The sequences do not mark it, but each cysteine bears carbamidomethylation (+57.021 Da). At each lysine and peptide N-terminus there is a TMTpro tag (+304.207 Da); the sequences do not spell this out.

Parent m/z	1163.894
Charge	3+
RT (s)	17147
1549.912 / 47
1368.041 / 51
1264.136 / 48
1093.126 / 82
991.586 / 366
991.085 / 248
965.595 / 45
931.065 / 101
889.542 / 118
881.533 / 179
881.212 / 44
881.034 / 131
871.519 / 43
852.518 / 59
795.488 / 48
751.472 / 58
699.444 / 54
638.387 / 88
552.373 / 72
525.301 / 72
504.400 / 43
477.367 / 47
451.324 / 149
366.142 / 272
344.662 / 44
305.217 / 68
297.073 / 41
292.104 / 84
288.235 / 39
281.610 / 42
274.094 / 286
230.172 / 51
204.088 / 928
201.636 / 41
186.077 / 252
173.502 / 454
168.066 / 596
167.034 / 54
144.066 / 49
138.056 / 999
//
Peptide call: GYLLTLN[Glycan:HexNAc3Hex5NeuAc1]FTK picked at isotope +1
Estimated confidence: 0.90
Alternatives: none
Modified residues: an N-glycan of composition HexNAc3Hex5NeuAc1 on N7; Molecular formula: C137[13C]14H244N18[15N]4O69; Intensity explained: 75%; Bonds covered: 8 of 9; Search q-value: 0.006; Protein match: Lysosome-associated membrane glycoprotein 1 (Lamp1, P11438); Protein positions: 91-100; Taxon: Mus musculus; Order not fixed by the main ion series: G1-Y2
Labelled peaks: 138.056 [oxonium HexNAc fragment], 144.066 [oxonium HexNAc fragment], 168.066 [oxonium HexNAc-2H2O], 186.077 [oxonium HexNAc-H2O], 204.088 [oxonium HexNAc], 274.094 [oxonium NeuAc-H2O], 292.104 [oxonium NeuAc], 305.217 [intact tag], 366.142 [oxonium HexHexNAc], 451.324 [y1], 525.301 [b2], 552.373 [y2], 638.387 [b3], 699.444 [y3], 751.472 [b4], 852.518 [b5], 889.542 [Y0^2], 965.595 [b6], 991.085 [Y1^2], 991.586 [Y1^2 13C]

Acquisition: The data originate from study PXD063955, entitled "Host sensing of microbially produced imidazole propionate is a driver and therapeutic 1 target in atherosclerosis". Material from Mus musculus was analysed. The digesting enzyme was trypsin. Setup: Orbitrap Fusion, HCD.